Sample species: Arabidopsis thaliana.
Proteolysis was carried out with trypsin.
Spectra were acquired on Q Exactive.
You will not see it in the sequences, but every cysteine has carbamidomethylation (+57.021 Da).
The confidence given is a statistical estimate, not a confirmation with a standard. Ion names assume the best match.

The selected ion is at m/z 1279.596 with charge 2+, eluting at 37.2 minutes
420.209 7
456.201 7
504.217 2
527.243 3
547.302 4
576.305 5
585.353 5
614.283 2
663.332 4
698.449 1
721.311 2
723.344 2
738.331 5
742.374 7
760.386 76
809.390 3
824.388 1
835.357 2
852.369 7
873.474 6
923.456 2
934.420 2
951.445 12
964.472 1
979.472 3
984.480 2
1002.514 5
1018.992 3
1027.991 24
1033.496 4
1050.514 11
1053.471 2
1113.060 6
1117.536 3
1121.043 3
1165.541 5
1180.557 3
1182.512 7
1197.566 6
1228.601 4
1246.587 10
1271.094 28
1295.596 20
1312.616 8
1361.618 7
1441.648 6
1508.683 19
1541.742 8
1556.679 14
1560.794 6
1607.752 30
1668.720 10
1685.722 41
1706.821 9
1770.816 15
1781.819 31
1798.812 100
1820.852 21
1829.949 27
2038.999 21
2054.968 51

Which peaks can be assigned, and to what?
420.209 y4, 504.217 b5, 527.243 int(PSGVDA), 547.302 int(PHNVV), 576.305 y6, 663.332 y7, 721.311 b7-NH3, 738.331 b7, 742.374 y8-H2O, 760.386 y8, 835.357 b8-NH3, 852.369 b8, 873.474 y9, 923.456 a9, 934.420 b9-NH3, 951.445 b9, 979.472 y18²⁺, 1002.514 y10, 1018.992 y19-H2O²⁺, 1027.991 y19²⁺, 1033.496 b10-NH3, 1050.514 b10, 1117.536 y11, 1121.043 y21-H2O²⁺, 1165.541 y22²⁺, 1180.557 b11-NH3, 1197.566 b11, 1246.587 y12, 1271.094 p-NH3²⁺, 1295.596 b12-NH3, 1312.616 b12, 1361.618 y13, 1441.648 b13, 1508.683 y14, 1556.679 b14, 1607.752 y15, 1668.720 b15-NH3, 1685.722 b15, 1706.821 y16, 1770.816 a16, 1798.812 b16, 1820.852 y17, 2054.968 y19

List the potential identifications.
  NNAGFPHNVVFDEDEIPSGVDASK | 0.99

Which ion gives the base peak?
Ion b16 is the peak at m/z 1798.812: the first 16 residues (NNAGFPHNVVFDEDEI), charge 1+.

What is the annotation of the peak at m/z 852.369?
The peak at m/z 852.369 is b8: the first 8 residues (NNAGFPHN), charge 1+.